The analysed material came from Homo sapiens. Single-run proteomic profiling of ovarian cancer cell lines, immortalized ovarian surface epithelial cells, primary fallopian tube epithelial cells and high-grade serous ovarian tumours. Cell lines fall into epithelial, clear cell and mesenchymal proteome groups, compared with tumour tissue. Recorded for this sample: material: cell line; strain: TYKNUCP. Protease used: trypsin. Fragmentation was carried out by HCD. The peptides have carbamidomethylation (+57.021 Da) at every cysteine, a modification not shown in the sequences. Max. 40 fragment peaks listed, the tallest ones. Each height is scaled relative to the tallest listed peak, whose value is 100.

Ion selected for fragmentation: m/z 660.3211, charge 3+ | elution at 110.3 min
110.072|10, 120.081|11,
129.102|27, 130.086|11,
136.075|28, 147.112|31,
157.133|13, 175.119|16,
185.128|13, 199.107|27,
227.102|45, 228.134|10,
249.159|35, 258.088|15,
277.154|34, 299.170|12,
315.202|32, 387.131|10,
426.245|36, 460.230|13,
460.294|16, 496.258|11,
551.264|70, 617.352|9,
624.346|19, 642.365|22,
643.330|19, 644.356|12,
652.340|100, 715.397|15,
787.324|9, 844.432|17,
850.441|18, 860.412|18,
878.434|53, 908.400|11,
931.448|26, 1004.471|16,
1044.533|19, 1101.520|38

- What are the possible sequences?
  RTPAPEPEPCEASELPAK (confident)

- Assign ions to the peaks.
  y1 (147.11) | y3 (315.20) | y6 (644.36) | y7 (715.40) | y8 (844.43) | y9 (1004.47) | y10 (1101.52) | y10++ (551.26) | b4 (426.25) | b6 (652.34) | b8 (878.43) | y1-H2O (129.10) | y1-NH3 (130.09) | a6 (624.35) | a8 (850.44) | internal TP (199.11) | internal PE (227.10) | internal PC (258.09) | internal EPC (387.13)

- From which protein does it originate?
  Cip1-interacting zinc finger protein (CIZ1, Q9ULV3), residues 243 to 260.

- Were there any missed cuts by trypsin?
  Missed sites: 1, after R1.